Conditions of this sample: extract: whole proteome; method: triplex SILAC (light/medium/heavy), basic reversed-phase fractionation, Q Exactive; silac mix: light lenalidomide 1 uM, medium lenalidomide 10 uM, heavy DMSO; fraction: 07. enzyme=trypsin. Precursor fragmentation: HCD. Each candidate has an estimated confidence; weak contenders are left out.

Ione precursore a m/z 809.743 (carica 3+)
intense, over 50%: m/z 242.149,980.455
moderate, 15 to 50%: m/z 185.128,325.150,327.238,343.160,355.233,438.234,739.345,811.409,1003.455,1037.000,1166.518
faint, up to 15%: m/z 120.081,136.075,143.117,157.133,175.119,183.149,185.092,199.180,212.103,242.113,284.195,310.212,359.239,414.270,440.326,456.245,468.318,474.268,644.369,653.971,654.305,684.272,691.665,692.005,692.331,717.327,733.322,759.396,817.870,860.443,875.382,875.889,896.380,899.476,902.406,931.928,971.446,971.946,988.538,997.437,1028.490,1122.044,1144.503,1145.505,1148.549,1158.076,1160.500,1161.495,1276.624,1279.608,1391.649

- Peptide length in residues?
  The peptide has 22 residues.

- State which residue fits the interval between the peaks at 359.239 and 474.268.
  Spacing 115.029 -> aspartate (D), residue mass 115.027.

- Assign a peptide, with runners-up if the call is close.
    IAGILPLDNEDQC(+57.02)KTDGIDLAR (0.99)

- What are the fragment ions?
  980.455 [y17++]; 242.149 [b3]; 355.233 [b4]; 327.238 [a4]; 1037.000 [y18++]; 185.128 [b2]; 343.160 [LDN internal]; 644.369 [y6]; 971.946 [y17-NH3++]; 359.239 [y3]; 157.133 [a2]; 860.443 [y8]; 875.889 [y15++ isotope]; 1122.044 [y20++]; 817.870 [y14++]; 175.119 [y1]; 931.928 [y16++]; 1148.549 [y21-H2O++]; 284.195 [GIL internal]; 875.382 [y15++]; 1276.624 [y11]; 759.396 [y7]; 1028.490 [y18-NH3++]; 971.446 [y17-H2O++]; 474.268 [y4]; 1391.649 [y12]; 988.538 [y9]; 468.318 [b5]